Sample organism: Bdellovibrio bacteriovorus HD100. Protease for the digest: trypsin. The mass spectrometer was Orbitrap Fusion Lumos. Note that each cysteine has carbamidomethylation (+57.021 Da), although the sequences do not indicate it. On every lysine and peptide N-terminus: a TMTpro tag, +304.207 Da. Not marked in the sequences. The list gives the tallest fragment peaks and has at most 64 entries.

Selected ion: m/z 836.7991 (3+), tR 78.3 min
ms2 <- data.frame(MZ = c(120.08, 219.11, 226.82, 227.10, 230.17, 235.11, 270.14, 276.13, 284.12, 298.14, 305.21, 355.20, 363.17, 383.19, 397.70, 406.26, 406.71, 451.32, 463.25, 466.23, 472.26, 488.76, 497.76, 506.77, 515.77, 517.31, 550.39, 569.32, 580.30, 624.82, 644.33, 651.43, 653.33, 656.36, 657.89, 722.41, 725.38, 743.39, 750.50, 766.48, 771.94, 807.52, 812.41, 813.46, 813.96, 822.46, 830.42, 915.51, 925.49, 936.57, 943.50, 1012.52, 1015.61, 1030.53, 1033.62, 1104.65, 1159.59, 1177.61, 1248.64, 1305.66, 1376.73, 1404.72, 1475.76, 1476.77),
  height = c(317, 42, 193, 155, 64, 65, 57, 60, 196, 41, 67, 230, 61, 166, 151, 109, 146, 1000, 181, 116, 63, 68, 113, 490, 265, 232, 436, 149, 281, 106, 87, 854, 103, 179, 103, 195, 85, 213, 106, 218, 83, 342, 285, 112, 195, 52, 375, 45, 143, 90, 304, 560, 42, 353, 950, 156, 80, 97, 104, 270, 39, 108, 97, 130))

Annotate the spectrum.
* 451.32 = y1
* 1033.62 = y7
* 651.43 = y3
* 1012.52 = b7-H2O
* 550.39 = y2
* 830.42 = b5
* 1030.53 = b7
* 807.52 = y5
* 120.08 = Imm-F
* 943.50 = b6
* 812.41 = b5-H2O
* 1305.66 = b10
* 517.31 = y7²⁺
* 743.39 = b4
* 284.12 = internal-PEG
* 656.36 = b3
* 383.19 = internal-PEGV
* 1104.65 = y8
* 227.10 = internal-PE
* 569.32 = b2
* 925.49 = b6-H2O
* 1476.77 = b12 M+1
* 406.26 = b1
* 1404.72 = b11
* 750.50 = y4
* 1248.64 = b9
* 657.89 = y11-NH3²⁺
* 1475.76 = b12
* 1177.61 = b8
* 936.57 = y6
* 725.38 = b4-H2O
* 1159.59 = b8-H2O
* 305.21 = tag ion
* 235.11 = internal-SF
* 363.17 = internal-SFAG
* 276.13 = internal-FAG
* 915.51 = a6
* 219.11 = internal-FA
* 1015.61 = y7-H2O
* 298.14 = internal-APE
* 1376.73 = a11

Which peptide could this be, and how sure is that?
TYSSSLSFAGVAPEGVTVK - 99%